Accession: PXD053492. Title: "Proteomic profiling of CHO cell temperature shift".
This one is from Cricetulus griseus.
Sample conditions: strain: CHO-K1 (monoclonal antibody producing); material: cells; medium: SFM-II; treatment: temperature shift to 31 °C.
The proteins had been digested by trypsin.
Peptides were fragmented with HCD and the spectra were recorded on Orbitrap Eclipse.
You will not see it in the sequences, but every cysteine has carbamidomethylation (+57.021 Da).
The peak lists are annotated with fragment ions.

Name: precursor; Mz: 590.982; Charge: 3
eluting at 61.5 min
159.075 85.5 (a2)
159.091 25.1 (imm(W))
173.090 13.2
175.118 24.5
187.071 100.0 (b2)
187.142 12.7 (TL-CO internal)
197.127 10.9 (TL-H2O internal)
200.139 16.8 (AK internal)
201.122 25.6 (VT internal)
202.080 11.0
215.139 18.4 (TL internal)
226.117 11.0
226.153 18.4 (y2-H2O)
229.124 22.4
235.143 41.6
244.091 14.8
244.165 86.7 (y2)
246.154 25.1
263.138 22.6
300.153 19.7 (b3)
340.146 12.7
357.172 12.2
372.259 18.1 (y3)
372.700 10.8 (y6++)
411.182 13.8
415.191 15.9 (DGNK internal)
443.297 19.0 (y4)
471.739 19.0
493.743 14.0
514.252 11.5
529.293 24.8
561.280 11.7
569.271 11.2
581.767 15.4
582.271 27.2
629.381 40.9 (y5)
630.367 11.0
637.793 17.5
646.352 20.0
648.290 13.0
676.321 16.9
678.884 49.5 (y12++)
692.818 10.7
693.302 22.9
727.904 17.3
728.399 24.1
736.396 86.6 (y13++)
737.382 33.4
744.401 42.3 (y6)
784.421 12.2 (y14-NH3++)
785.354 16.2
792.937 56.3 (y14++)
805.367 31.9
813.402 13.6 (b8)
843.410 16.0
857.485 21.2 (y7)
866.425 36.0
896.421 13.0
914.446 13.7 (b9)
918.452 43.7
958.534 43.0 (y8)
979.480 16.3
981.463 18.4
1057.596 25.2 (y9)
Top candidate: GEIDGNKVTLDWAKPK
Est. probability: 99%
Mods: none | Molecular formula: C79H127N21O25 | Bonds covered: 11 of 15 | Observed mass: 1769.924 Da | Order not shown by the fragments: G1-E2, G5-K7, P15-K16